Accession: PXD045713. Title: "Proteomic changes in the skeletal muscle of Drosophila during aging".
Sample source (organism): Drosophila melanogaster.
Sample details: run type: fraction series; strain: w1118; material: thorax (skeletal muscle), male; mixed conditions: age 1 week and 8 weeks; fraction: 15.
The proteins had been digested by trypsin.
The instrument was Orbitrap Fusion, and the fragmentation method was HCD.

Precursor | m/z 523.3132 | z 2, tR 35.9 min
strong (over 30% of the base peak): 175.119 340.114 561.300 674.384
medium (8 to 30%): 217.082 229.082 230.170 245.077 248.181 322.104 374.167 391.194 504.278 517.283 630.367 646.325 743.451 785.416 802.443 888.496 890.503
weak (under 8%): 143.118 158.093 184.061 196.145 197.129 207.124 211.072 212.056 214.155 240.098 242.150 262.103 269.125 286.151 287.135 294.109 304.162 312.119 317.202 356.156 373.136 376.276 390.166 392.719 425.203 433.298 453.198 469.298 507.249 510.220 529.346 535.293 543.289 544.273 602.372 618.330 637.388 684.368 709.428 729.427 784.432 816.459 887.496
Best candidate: (+229.16)-SAELLQR 95%
Modified residues: a TMT 6/10/11-plex tag on the N-terminus | Monoisotopic mass: 1044.6130 Da | Explained intensity: 19% | Order taken from the database: A2-E3
Fragment matches: y1-NH3 158.093 | y1 175.119 | cleaved tag 230.170 | y2-NH3 286.151 | b1 317.202 | b3 517.283 | y4 529.346 | a4 602.372 | b4 630.367 | y6 729.427 | b5 743.451